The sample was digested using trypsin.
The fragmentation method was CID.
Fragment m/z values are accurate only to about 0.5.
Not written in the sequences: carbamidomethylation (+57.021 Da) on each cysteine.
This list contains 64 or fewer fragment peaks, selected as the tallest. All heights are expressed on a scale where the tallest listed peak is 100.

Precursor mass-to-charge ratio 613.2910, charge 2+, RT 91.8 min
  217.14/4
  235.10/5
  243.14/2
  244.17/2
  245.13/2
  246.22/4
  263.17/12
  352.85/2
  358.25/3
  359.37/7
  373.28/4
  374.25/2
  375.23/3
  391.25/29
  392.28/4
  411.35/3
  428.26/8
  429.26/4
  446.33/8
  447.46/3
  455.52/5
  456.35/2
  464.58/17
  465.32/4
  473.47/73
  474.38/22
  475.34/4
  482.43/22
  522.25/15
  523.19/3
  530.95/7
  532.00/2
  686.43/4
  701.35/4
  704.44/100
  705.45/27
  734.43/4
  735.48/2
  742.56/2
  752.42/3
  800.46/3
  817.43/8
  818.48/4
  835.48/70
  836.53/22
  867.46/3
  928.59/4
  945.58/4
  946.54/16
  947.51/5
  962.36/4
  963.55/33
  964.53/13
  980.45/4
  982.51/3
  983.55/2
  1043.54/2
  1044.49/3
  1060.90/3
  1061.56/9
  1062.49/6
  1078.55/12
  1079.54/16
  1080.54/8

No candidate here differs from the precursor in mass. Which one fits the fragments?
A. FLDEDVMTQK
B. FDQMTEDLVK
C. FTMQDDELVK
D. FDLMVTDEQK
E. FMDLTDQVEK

B (FDQMTEDLVK). How many b and y ions match? 2 for A, 16 for B, 6 for C, 5 for D and 5 for E.

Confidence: almost certain
Peak identities: a2 = 235.10, b2-H2O = 245.13, y2 = 246.22, b2 = 263.17, y6^2 = 352.85, y3 = 359.37, b3-H2O = 373.28, b3 = 391.25, b3+i = 392.28, y8-H2O^2 = 473.47, y4 = 474.38, y4+i = 475.34, y8^2 = 482.43, b4 = 522.25, b4+i = 523.19, y6-H2O = 686.43, y6 = 704.44, y6+i = 705.45, b6-H2O = 734.43, b6 = 752.42, y7-H2O = 817.43, y7 = 835.48, y7+i = 836.53, b7 = 867.46, y8-H2O = 945.58, y8-NH3 = 946.54, y8-NH3+i = 947.51, b8-H2O = 962.36, y8 = 963.55, y8+i = 964.53, b8 = 980.45, b9-H2O or y9-NH3 = 1061.56, y9 = 1078.55, b9 = 1079.54, b9+i = 1080.54